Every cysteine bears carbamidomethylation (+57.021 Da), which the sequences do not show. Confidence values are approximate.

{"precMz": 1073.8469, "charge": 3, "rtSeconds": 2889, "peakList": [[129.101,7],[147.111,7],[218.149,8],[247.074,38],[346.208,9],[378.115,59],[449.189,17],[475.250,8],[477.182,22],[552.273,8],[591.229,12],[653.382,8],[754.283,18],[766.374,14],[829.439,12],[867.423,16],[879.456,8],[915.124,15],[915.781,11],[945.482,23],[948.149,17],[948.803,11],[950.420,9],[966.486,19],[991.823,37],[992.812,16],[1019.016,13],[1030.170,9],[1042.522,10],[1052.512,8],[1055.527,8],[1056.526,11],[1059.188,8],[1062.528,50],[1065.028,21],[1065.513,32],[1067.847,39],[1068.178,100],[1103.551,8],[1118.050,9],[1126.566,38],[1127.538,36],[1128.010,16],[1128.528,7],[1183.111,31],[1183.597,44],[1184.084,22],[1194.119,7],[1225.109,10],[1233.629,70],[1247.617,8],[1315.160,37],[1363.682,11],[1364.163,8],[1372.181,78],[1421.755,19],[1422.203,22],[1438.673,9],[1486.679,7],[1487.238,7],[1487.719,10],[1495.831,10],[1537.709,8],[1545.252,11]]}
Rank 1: MDMVNYTIQSFRPYLQEHSIQYEQAK
Reliability: high
Lower-ranked matches: none found
Modified residues: none; Chemical formula: C143H215N37O44S2; Theoretical neutral mass: 3218.5165 Da; Mass error: +0.7 ppm; Cleavages seen: 20 of 25; Measured neutral mass: 3218.519 Da
Assignments: 129.10 y1-H2O | 147.11 y1 | 218.15 y2 | 247.07 b2 | 346.21 y3 | 378.12 b3 | 449.19 a4 | 475.25 y4 | 477.18 b4 | 552.27 y9++ | 591.23 b5 | 754.28 b6 | 766.37 y6 | 867.42 y14++ | 879.46 y7 | 945.48 y15++ | 948.15 y23+++ | 950.42 b8-H2O | 966.49 y8 | 991.82 y24+++ | 1019.02 y16++ | 1030.17 y25+++ | 1062.53 y17++ | 1067.85 parent-H2O+++ | 1068.18 parent-NH3+++ | 1103.55 y9 | 1118.05 y18-NH3++ | 1126.57 y18++ | 1127.54 b18++ | 1183.11 y19++ | 1225.11 y20-NH3++ | 1233.63 y20++ | 1315.16 y21++ | 1363.68 y22-NH3++ | 1364.16 b22-H2O++ | 1372.18 y22++ | 1486.68 b12 | 1487.24 y24++

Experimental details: The data were collected using HCD fragmentation. The peptides are synthetic standards.